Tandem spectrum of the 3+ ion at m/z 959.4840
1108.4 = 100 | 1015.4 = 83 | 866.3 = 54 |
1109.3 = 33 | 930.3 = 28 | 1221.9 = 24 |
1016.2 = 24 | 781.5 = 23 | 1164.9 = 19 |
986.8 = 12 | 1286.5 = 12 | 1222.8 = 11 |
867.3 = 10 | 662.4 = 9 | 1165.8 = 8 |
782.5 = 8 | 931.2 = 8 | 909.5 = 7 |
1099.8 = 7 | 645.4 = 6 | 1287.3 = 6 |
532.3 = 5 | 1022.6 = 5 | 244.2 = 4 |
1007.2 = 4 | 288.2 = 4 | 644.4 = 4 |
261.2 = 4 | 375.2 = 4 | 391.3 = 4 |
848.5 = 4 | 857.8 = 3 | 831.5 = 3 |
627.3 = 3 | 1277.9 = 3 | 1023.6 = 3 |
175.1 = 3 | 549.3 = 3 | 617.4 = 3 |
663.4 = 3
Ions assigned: y2-H2O 244.2, b3-H2O 288.2, y7++ 391.3, b5-NH3 532.3, b5 549.3, b6-H2O 644.4, b6-NH3 645.4, b6 662.4, b6 iso1 663.4, y7 781.5, y7 iso1 782.5, b7-NH3 831.5, b7 848.5, y16++ 866.3, y8 909.5, y17++ 930.3, y18++ 986.8, y19++ 1015.4, y9 1022.6, y9 iso1 1023.6, y20++ 1108.4, y21++ 1164.9, y22++ 1221.9, y23++ 1286.5
What it could be: {"SSMENLWGLQPRPSASLLQPTASYSR": "firm"}
Formula: C125H198N36O40S
Calculated mass: 2875.4287 Da
Explained intensity: 76%
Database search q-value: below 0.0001
Measured neutral mass: 2875.430 Da
Order not fixed by the main ion series: S1-M3, P11-L17, P20-R26

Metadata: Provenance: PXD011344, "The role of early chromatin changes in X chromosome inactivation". Sample: Mus musculus. Digestion: trypsin. Setup: Orbitrap Fusion, HCD. Low-resolution MS/MS; allow 0.5 m/z on fragment masses.